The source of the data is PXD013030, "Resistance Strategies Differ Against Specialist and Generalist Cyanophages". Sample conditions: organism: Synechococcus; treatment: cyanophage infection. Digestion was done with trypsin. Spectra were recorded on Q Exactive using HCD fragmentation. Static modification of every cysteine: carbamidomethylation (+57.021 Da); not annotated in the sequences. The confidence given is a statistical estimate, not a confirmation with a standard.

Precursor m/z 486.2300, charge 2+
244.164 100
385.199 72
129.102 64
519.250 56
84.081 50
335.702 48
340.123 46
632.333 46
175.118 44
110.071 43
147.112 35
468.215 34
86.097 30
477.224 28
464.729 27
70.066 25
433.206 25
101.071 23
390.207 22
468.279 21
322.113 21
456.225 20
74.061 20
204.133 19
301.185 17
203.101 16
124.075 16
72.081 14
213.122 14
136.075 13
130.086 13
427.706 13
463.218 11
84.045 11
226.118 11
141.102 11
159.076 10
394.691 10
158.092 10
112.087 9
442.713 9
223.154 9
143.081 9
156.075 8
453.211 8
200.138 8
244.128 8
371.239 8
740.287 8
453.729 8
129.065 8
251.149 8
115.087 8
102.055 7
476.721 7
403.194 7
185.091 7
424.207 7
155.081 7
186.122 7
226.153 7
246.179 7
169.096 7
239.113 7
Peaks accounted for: 175.118 [y(1) +R], 390.207 [y(4) +AGS], 519.250 [y(5) +E], 632.333 [y(6) +I], 385.199 [y(7) 2+ +H], 442.713 [y(8) 2+ +D], 340.123 [b(3) +SDH], 453.211 [b(4) +I], 158.092 [y(1)-NH3], 322.113 [b(3)-H2O], 477.224 [parent-H2O 2+], 84.045 [E-H2O immonium], 86.097 [L/I immonium], 102.055 [E immonium], 110.071 [H immonium], 112.087 [R-NH3 immonium]
Candidate: SDHIEAGSR [99%]
Chemical formula: C38H62N14O16 | Error: -1.4 ppm | Explained intensity: 36% | Cleavages seen: 6 of 8 | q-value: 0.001 | Measured neutral mass: 970.445 Da | Specificity: one end was not made by the enzyme